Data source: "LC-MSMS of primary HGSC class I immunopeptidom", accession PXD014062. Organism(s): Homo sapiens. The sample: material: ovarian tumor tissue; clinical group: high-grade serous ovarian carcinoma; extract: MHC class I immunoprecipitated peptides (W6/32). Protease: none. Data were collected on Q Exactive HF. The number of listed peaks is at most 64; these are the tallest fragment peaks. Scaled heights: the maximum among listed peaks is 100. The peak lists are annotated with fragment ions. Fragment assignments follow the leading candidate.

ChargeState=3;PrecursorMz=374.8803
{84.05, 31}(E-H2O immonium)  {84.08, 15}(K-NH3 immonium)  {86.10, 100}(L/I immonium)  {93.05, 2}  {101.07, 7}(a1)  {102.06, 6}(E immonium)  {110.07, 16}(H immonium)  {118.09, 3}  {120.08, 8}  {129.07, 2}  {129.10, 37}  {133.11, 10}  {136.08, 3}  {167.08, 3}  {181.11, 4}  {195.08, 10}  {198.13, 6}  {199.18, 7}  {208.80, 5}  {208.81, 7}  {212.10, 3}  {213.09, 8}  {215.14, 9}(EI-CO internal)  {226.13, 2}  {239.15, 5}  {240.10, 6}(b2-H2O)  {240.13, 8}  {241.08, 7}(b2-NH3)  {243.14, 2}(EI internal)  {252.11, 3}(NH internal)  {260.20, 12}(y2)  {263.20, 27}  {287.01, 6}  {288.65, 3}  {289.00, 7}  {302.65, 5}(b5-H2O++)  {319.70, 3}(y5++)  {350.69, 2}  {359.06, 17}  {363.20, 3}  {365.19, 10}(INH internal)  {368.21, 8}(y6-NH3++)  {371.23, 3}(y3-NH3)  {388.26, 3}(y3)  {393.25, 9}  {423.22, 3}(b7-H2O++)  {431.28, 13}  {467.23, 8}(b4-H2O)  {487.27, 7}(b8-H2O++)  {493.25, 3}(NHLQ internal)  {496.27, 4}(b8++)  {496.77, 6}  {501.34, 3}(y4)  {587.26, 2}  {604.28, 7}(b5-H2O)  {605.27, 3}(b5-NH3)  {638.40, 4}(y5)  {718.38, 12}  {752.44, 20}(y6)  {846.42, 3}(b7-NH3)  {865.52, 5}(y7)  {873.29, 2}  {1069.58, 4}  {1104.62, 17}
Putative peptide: QEINHLQKL
How sure: confident, 99%
Intensity explained: 54%
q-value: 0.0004
Taxon: Homo sapiens